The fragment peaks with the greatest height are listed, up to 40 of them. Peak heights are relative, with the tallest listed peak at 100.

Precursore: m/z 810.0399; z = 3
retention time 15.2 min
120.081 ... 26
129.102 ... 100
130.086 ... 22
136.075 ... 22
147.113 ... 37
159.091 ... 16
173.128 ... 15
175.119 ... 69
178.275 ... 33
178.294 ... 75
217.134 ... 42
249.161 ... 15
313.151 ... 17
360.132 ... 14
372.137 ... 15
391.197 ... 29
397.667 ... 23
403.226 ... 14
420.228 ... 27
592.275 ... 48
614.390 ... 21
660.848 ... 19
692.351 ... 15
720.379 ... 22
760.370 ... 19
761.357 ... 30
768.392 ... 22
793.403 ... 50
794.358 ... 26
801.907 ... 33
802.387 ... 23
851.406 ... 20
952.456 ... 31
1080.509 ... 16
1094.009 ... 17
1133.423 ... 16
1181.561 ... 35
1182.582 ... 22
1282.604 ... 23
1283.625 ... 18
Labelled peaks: 147.113 is y1 +K | 420.228 is y3 +C(cam)L | 592.275 is y5 +GD | 720.379 is y6 +K | 851.406 is y7 +M | 952.456 is y8 +T | 1080.509 is y9 +Q | 1181.561 is y10 +T | 1282.604 is y11 +T | 129.102 is y1-H2O | 130.086 is y1-NH3 | 217.134 is a2 | 120.081 is imm F
Best candidate: FPC(cam)NGNSQAGLTTQTMKGDC(cam)LK (confidence 90%)
Modified residues: carbamidomethylation on C3 and carbamidomethylation on C20 | Share of listed intensity explained: 40% | Cleavages seen: 9 of 21 | Protein: Tudor domain-containing protein 6 (Tdrd6, P61407) | Precursor neutral mass: 2427.098 Da | Order taken from the database: F1-L11, G18-D19, C20-L21

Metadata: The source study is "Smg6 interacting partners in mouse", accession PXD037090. Species: Mus musculus. Conditions of this sample: material: chromatoid body from testis; genotype: control (Smg6 floxed, Ngn3-Cre negative); extract: DDX4 immunoprecipitation (chromatoid body isolation). The digest was prepared with trypsin. The measurements used LTQ Orbitrap Elite as the mass spectrometer and HCD for fragmentation.